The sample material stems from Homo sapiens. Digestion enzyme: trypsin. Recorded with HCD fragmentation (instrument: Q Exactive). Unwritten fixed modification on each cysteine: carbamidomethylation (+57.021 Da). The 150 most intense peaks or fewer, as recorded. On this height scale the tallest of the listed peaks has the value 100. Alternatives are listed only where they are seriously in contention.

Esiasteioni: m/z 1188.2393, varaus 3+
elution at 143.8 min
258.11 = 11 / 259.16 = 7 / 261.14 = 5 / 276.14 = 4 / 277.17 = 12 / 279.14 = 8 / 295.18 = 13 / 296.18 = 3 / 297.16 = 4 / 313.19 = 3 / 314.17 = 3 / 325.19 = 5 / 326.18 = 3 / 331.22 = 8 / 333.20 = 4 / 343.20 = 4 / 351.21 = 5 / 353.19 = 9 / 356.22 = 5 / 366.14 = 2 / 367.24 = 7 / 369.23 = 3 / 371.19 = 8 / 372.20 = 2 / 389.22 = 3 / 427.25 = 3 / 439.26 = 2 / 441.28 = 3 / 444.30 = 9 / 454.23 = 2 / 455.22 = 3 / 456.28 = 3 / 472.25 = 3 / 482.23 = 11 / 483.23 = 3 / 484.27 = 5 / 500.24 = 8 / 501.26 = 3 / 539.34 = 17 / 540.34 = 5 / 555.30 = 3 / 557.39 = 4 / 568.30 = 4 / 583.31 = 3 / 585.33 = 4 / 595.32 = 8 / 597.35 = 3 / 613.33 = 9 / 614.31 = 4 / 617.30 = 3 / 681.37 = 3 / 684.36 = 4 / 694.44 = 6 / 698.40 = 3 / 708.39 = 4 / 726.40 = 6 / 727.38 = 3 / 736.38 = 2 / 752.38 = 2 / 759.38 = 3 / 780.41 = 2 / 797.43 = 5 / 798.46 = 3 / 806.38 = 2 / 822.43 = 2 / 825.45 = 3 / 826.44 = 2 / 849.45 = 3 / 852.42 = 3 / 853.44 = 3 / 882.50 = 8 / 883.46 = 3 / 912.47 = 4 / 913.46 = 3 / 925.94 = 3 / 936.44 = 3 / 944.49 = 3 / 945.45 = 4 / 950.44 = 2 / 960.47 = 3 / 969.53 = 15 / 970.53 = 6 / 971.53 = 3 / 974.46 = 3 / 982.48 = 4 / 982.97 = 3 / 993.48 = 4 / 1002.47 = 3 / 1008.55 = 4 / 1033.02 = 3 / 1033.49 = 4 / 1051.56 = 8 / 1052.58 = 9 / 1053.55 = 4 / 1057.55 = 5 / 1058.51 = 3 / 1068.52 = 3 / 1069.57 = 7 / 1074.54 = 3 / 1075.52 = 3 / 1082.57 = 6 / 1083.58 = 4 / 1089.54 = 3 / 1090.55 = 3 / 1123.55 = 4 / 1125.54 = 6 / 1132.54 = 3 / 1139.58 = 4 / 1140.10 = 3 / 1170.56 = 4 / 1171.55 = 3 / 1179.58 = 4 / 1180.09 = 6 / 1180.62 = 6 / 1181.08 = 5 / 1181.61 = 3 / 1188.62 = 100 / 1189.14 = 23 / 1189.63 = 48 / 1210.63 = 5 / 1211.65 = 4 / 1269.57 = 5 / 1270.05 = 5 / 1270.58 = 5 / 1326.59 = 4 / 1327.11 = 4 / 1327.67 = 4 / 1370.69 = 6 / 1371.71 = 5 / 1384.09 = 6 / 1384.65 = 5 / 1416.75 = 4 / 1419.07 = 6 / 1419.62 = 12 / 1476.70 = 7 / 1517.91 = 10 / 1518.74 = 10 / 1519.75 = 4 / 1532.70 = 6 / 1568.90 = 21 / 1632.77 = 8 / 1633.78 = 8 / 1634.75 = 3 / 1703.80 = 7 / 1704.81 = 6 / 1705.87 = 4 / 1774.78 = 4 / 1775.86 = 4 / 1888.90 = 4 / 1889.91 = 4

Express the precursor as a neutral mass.
Using (m/z − 1.00728) × 3, the mass is 3561.696 Da.

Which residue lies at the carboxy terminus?
Arginine, R.

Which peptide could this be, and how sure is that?
EGALELLADLCENMDNAADFCQLSGMHLLVGR
Reliability: 99%

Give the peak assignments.
- 258.11: b3
- 314.17: internal ALE
- 331.22: y3
- 353.19: b4-H2O
- 356.22: internal LEL
- 371.19: b4
- 372.20: b4 iso1
- 444.30: y4
- 482.23: b5-H2O
- 483.23: b5-H2O iso1
- 500.24: b5
- 557.39: y5
- 595.32: b6-H2O
- 613.33: b6
- 694.44: y6
- 708.39: b7-H2O
- 726.40: b7
- 759.38: y13++
- 797.43: b8
- 852.42: y15++
- 882.50: y8
- 912.47: b9
- 936.44: y17-NH3++
- 969.53: y9
- 993.48: y18-H2O++
- 1002.47: y18++
- 1269.57: y22++
- 1370.69: y12
- 1632.77: y14
- 1633.78: y14 iso1
- 1888.90: y17
- 1889.91: y17 iso1